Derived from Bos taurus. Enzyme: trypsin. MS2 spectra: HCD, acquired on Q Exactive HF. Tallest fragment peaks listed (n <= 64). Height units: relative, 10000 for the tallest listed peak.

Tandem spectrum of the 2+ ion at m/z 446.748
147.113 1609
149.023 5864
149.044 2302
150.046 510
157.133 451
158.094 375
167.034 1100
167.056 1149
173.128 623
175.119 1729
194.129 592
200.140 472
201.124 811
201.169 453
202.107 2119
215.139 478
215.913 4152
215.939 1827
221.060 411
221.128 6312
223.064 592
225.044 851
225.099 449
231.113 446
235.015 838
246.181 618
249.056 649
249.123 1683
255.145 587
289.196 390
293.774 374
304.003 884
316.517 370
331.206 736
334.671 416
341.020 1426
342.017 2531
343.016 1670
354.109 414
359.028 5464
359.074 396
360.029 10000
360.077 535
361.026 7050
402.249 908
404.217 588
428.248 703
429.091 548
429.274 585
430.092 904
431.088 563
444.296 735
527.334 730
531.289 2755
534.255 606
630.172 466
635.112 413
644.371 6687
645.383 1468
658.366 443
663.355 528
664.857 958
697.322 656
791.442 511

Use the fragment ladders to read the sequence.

The precursor ion (m/z 446.748, charge 2+) has a neutral mass of 891.481 Da.

From the C-terminus, the y series, with water plus one proton (19.018) as its origin:
y1 175.119: +156.101 = R
y3 402.249: +227.130 = tentatively A + R, or L/I + N, or Q + V, order unknown
y4 531.289: +129.040 = E
y5 644.371: +113.082 = L/I
y6 791.442: +147.071 = F
Delta (MH+ - last y): 101.05 = T

The steps fix TFLE{227.130}R, where a mass stands for residues that they leave open. L stands for leucine or isoleucine, which have the same mass.

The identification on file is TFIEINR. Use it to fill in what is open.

IN weighs 227.127, for the gap of 227.130.
Peptide mass: 891.481 Da (calculated).

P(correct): 0.99
Assignments: y1 (175.119) | y3 (402.249) | y4 (531.289) | y5 (644.371) | y6 (791.442) | b2 (249.123) | y1-NH3 (158.094) | b2-H2O (231.113) | a2 (221.128)